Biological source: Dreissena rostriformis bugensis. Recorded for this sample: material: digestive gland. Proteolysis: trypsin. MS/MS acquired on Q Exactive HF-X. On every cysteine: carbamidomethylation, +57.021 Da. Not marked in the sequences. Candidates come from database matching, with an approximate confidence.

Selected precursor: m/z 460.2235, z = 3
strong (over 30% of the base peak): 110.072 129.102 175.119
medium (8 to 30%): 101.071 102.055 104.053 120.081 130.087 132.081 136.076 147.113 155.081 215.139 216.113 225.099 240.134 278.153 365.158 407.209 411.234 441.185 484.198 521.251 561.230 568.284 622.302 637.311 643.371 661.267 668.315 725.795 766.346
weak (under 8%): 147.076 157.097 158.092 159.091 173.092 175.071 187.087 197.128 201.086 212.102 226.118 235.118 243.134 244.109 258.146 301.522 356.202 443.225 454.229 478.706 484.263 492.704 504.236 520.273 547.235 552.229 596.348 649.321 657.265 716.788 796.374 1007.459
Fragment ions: 175.119: y1 +R, 407.209: y3 +TM, 521.251: y4 +N, 622.302: y5 +T, 1007.459: y10, 504.236: y10^2, 568.284: y11^2 +K, 244.109: b2 +GW, 158.092: y1-NH3, 216.113: a2, 104.053: immonium M, 159.091: immonium W
Candidates:
- GWKPGSGSTNTMR, probability 99%
Mods: none; Monoisotopic mass: 1377.6459 Da; Error: +2.0 ppm; Matched intensity: 18%; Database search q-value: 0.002; From protein: Pyruvate kinase (DPMN_181123, A0A9D4I507); Observed mass: 1377.649 Da